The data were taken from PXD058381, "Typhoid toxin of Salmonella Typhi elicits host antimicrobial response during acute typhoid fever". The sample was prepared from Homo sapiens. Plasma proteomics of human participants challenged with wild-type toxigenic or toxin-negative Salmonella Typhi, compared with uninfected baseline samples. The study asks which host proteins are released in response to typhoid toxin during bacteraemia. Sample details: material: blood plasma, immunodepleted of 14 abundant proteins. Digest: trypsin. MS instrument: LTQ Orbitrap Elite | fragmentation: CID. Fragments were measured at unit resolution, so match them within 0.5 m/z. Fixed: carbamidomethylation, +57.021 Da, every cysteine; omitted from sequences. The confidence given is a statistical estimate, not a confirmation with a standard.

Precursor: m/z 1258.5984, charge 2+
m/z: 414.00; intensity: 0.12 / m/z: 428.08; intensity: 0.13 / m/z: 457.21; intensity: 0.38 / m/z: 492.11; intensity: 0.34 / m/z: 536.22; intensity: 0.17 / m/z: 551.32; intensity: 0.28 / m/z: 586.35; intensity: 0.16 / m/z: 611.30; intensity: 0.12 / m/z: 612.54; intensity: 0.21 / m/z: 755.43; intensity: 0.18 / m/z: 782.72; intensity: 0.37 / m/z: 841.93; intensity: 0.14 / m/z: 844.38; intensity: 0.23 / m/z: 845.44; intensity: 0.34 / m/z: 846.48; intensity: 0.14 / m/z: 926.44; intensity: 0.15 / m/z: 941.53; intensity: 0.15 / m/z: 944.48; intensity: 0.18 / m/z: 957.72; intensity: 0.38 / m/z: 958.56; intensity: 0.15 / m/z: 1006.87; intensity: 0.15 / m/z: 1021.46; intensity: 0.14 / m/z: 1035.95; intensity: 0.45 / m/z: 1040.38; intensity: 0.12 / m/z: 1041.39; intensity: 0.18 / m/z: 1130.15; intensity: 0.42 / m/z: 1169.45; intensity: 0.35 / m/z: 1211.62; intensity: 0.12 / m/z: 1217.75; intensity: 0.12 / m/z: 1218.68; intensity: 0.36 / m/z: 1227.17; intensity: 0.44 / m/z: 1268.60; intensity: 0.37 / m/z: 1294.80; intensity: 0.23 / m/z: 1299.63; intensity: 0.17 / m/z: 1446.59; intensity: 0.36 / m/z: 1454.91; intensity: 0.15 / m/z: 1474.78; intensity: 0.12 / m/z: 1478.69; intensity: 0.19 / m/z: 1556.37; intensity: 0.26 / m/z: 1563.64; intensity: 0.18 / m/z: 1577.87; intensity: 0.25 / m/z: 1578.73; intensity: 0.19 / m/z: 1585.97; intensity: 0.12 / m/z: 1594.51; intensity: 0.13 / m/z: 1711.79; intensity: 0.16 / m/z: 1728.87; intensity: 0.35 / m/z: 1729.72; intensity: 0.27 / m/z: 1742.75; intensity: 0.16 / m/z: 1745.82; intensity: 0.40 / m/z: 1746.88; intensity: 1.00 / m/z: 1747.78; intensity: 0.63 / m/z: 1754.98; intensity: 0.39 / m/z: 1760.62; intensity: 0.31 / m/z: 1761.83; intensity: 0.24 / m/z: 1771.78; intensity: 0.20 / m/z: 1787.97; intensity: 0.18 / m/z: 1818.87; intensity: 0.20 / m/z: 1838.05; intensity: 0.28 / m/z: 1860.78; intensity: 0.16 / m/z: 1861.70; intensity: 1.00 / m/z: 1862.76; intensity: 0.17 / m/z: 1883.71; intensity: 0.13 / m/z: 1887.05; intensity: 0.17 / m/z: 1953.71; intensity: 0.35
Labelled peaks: 457.21 -> y3, 844.38 -> y6, 1040.38 -> b10, 1217.75 -> y9, 1299.63 -> b12, 1446.59 -> b13, 1577.87 -> y12, 1578.73 -> y12+i, 1745.82 -> y14, 1860.78 -> y15
First choice: DALENIDPATQMM(+15.99)ILNCIYFK
Conf.: 85%
Could also be: none
PTMs: oxidation on M13
Chemical formula: C110H174N26O35S3
Error: +1.0 ppm
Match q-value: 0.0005
Measured neutral mass: 2515.182 Da